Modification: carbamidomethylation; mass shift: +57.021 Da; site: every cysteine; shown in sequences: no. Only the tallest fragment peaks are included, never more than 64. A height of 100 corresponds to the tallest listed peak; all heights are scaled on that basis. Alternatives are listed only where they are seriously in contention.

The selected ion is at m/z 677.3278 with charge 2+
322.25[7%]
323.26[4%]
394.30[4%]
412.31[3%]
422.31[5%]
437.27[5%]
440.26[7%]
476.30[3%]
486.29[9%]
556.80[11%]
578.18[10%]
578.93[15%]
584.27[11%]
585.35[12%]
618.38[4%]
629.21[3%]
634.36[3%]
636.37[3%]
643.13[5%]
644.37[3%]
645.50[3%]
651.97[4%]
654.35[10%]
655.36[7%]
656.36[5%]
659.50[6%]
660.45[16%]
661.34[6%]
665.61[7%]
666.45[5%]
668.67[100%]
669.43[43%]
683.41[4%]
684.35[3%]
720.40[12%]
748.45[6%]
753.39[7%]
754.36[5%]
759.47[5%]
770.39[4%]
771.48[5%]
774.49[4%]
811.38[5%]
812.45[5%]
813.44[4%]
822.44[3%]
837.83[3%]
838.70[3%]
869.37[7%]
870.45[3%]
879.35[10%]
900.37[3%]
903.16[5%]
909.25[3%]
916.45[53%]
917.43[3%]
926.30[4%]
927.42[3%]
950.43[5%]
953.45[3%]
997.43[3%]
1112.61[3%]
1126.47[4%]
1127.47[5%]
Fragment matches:
322.25,y2 +FR
437.27,y3 +D
584.27,y4 +F
683.41,y5 +V
926.30,y7 +NE
997.43,y8 +A
1126.47,y9 +E
770.39,b7
654.35,b6-NH3
753.39,b7-NH3
900.37,b8-NH3
668.67,parent-H2O++
Candidate: QVEANEVFDFR - confident, 99%
Modifications: none | Intensity explained: 30% | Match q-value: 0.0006 | Stretches of unproven order: Q1-V2, N5-E6, F10-R11

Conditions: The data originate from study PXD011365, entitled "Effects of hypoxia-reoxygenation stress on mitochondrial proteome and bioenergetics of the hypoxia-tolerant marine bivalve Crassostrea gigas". The sample material stems from Magallana gigas. Conditions of this sample: material: gill mitochondria; extract: phosphoprotein-enriched mitochondrial proteins. Proteolytic enzyme: trypsin. Expect fragment mass errors of up to 0.5 m/z.